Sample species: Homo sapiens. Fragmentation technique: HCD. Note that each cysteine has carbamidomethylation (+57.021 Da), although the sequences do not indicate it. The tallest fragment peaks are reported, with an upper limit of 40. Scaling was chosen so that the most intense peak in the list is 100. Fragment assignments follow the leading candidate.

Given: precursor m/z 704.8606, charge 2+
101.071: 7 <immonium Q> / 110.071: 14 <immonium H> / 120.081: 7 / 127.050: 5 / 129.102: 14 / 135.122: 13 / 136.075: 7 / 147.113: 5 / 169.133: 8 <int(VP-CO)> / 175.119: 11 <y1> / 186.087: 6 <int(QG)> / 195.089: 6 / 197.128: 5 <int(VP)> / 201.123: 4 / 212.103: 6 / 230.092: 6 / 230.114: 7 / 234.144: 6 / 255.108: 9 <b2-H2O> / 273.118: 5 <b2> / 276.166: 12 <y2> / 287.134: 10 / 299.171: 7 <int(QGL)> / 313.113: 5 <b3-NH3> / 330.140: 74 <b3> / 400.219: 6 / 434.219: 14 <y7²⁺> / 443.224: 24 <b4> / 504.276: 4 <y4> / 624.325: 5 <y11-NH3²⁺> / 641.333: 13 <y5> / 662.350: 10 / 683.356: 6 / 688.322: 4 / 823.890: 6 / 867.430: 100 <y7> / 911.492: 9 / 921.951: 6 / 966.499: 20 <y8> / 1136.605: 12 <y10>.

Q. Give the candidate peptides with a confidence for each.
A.
* (carb)-TQGLVPEHVETR [99%]

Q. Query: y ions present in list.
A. y1, y2, y4, y5, y7, y8 and y10.

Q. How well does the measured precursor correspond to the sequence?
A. By calculation the m/z is 704.8626, which means an error of -2.8 ppm.